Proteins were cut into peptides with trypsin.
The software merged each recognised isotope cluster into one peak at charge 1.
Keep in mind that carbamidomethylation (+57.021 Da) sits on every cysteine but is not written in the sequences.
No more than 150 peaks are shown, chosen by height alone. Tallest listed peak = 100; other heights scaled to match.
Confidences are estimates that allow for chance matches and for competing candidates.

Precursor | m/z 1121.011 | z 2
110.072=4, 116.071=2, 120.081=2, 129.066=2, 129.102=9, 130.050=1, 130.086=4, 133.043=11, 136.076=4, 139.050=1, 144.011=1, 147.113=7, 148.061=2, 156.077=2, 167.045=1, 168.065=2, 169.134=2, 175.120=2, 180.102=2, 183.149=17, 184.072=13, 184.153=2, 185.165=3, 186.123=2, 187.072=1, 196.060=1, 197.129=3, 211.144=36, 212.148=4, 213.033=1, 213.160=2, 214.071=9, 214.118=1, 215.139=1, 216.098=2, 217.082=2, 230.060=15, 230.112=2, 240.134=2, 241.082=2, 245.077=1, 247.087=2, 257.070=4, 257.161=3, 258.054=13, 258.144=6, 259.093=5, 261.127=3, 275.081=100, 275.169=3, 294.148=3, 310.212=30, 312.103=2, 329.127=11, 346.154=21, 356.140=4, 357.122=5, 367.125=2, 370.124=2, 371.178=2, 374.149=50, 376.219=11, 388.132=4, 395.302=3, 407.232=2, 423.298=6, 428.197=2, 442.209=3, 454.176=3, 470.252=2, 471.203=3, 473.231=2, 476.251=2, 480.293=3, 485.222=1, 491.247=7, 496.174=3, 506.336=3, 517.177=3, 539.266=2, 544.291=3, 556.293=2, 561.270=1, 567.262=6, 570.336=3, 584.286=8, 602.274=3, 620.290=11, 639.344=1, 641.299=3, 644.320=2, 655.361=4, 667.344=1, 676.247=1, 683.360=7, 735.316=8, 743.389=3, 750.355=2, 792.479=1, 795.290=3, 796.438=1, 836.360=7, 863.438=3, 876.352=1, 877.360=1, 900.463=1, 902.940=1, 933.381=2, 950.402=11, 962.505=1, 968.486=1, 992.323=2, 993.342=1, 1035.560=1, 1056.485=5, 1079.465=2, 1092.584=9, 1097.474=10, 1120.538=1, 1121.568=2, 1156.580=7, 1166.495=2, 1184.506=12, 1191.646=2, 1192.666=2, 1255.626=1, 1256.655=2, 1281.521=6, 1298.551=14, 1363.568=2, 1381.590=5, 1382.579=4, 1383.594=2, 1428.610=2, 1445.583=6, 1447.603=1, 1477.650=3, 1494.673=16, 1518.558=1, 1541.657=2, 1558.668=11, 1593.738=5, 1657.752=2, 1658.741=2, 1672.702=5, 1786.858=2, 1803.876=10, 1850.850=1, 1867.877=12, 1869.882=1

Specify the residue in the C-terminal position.
That is lysine (K).

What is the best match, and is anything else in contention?
1) CNVPLVLM[Oxidation]NSFNTDEDTQK: 99%

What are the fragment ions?
mz,ion
147.113,y1
275.169,y2
376.219,y3
491.247,y4
620.290,y5
735.316,y6
836.360,y7
950.402,y8
1097.474,y9
1184.506,y10
1298.551,y11
1445.583,y12
1558.668,y13
1867.877,y16
275.081,b2
374.149,b3
471.203,b4
584.286,b5
683.360,b6
796.438,b7
129.102,y1-H2O
130.086,y1-NH3
257.161,y2-H2O
258.144,y2-NH3
473.231,y4-H2O
602.274,y5-H2O
933.381,y8-NH3
1079.465,y9-H2O
1166.495,y10-H2O
1281.521,y11-NH3
1381.590,y12-CH4SO
1494.673,y13-CH4SO
1593.738,y14-CH4SO
1803.876,y16-CH4SO
1850.850,y16-NH3
257.070,b2-H2O
258.054,b2-NH3
356.140,b3-H2O
357.122,b3-NH3
454.176,b4-NH3
567.262,b5-NH3
133.043,a1
247.087,a2
346.154,a3
556.293,a5
655.361,a6
169.134,int. VP-CO
183.149,int. PL-CO
185.165,int. LV-CO
186.123,int. NV-CO
197.129,int. VP
211.144,int. PL
213.160,int. LV
214.118,int. NV
216.098,int. NT
217.082,int. TD
230.112,int. TQ
245.077,int. DE
261.127,int. LM[Oxidation]
310.212,int. VPL
423.298,int. PLVL
570.336,int. PLVLM[Oxidation]
120.081,imm F
184.153,int. PL-CO isotope
212.148,int. PL isotope